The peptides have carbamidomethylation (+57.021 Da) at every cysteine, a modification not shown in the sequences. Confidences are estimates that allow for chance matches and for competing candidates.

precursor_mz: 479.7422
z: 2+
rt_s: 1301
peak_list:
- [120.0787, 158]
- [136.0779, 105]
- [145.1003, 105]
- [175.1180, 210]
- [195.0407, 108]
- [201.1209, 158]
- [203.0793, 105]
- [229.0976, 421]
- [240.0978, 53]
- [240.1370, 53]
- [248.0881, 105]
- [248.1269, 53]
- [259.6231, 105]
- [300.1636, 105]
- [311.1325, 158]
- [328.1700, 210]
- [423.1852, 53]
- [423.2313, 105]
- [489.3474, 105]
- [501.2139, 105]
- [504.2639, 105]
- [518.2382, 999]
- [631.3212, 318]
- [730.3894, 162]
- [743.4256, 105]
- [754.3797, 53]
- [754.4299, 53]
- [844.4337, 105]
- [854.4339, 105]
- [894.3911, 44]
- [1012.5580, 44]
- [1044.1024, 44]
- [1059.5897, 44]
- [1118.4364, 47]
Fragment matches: 175.1180 is y1 | 259.6231 is y4 2+ | 300.1636 is a3 | 311.1325 is b3-NH3 | 423.2313 is b4-H2O | 501.2139 is y4-NH3 | 518.2382 is y4 | 631.3212 is y5 | 730.3894 is y6 | 844.4337 is y7
Putative IDs: {"NNVIPMDR": "99%"}
Chemical formula: C39H67N13O13S
Monoisotopic mass: 957.4702 Da
Precursor mass error: -0.4 ppm
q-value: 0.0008
From protein: Uncharacterized protein LOC101495037 (LOC101495037, A0A1S3E336)
Location: 361-368
Organism: Cicer arietinum
Measured neutral mass: 957.470 Da
Residues the ladder does not order: P5-D7

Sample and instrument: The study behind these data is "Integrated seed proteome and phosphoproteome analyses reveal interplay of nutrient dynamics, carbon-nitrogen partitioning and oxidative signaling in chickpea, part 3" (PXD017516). The analysed material came from Cicer arietinum. The digestion used trypsin. Instrument used: TripleTOF 6600.